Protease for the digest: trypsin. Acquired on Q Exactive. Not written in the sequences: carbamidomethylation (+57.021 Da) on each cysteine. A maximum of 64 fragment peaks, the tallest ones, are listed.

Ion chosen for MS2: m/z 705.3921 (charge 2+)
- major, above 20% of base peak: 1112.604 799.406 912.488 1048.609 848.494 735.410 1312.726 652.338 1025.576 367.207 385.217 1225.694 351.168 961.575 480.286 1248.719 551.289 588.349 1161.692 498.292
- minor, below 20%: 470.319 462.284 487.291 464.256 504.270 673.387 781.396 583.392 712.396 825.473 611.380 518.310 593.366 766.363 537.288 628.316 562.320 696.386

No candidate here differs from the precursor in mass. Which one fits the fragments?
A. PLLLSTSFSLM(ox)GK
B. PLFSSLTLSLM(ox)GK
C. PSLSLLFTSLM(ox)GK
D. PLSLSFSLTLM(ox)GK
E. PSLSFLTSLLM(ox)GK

Option C: PSLSLLFTSLM(ox)GK.

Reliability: 99%
Explained peaks:
- 351.168: y3
- 464.256: y4
- 480.286: b5-H2O
- 487.291: y5-CH4SO
- 498.292: b5
- 551.289: y5
- 593.366: b6-H2O
- 611.380: b6
- 652.338: y6
- 696.386: parent-H2O++
- 735.410: y7-CH4SO
- 781.396: y7-H2O
- 799.406: y7
- 848.494: y8-CH4SO
- 912.488: y8
- 961.575: y9-CH4SO
- 1025.576: y9
- 1048.609: y10-CH4SO
- 1112.604: y10
- 1161.692: y11-CH4SO
- 1225.694: y11
- 1248.719: y12-CH4SO
- 1312.726: y12